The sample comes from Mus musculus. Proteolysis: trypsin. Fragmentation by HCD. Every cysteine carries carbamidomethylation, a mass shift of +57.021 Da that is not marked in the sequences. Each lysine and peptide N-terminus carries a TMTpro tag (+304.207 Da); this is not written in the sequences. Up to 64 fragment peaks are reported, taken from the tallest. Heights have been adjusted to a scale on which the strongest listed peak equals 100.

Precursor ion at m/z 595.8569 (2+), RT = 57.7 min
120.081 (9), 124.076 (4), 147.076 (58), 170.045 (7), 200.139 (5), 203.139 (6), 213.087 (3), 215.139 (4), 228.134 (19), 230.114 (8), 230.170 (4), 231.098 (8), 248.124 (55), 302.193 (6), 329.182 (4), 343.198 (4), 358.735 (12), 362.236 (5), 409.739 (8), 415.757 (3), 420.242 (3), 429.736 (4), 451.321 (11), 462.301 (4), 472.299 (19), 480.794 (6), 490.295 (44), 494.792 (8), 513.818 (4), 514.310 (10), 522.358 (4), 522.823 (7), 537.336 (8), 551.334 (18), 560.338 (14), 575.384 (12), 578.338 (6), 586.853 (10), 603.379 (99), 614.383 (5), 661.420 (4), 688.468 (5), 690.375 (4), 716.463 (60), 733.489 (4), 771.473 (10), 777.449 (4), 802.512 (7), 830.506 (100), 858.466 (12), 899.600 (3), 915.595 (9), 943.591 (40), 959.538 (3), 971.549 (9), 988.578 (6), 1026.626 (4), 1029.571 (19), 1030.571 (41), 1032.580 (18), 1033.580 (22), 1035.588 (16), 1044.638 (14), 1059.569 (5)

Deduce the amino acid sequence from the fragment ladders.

The neutral mass calculated from the precursor m/z 595.8569 and charge 2+ is 1189.699 Da.

b series, N-terminal end first, starting from the mass of a proton (1.007):
b1 362.236: +361.229 = G with the terminal +304.21
b2 490.295: +128.059 = Q
b3 603.379: +113.084 = L/I
b4 716.463: +113.084 = L/I
b5 830.506: +114.043 = N
b6 943.591: +113.085 = L/I
b7 1044.638: +101.047 = T
Subtracting water and the last b ion from MH+: 128.06 = Q

The match is GQILNLTQ (calculated mass 1189.699 Da). Note that the steps do not separate L from I.

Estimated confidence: 0.99
Annotated peaks: {"147.076": "y1", "200.139": "internal LN-CO", "215.139": "internal LT", "228.134": "internal LN", "230.114": "y2-H2O", "231.098": "y2-NH3", "248.124": "y2", "329.182": "internal NLT", "343.198": "y3-H2O", "362.236": "b1", "462.301": "a2", "490.295": "b2", "575.384": "a3", "586.853": "prec-H2O++", "603.379": "b3", "688.468": "a4", "716.463": "b4", "802.512": "a5", "830.506": "b5", "915.595": "a6", "943.591": "b6", "1026.626": "b7-H2O", "1044.638": "b7"}